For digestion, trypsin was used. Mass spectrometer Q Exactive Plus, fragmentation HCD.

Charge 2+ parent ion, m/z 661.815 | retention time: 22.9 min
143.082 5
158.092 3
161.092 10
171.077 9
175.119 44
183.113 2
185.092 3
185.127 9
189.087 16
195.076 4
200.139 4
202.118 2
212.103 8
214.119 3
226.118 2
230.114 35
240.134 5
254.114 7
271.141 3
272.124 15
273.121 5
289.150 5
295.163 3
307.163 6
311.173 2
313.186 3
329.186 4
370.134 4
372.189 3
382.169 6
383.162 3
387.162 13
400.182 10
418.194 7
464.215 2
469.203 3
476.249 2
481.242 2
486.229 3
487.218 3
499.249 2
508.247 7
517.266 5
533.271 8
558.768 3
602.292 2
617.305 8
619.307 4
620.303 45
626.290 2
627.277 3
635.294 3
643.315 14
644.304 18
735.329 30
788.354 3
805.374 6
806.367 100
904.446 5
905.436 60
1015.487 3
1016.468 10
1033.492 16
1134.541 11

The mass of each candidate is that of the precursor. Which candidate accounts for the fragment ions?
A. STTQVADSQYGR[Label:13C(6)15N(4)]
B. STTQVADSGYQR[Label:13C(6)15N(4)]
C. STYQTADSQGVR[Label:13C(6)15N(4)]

Option B: STTQVADSGYQR[Label:13C(6)15N(4)].

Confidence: 99%
Annotation:
| m/z | ion |
|---|---|
| 161.092 | a(2) |
| 171.077 | b(2)-H2O |
| 185.127 | y(1) |
| 189.087 | b(2) |
| 202.118 | int TQ-CO |
| 212.103 | int TQ-H2O |
| 230.114 | int TQ |
| 272.124 | b(3)-H2O |
| 313.186 | y(2) |
| 400.182 | b(4)-H2O |
| 418.194 | b(4) |
| 476.249 | y(3) |
| 499.249 | b(5)-H2O |
| 508.247 | y(9)-H2O²⁺ |
| 517.266 | b(5) |
| 533.271 | y(4) |
| 558.768 | y(10)-H2O²⁺ |
| 602.292 | y(5)-H2O |
| 620.303 | y(5) |
| 735.329 | y(6) |
| 788.354 | y(7)-H2O |
| 806.367 | y(7) |
| 905.436 | y(8) |
| 1015.487 | y(9)-H2O |
| 1016.468 | y(9)-NH3 |
| 1033.492 | y(9) |
| 1134.541 | y(10) |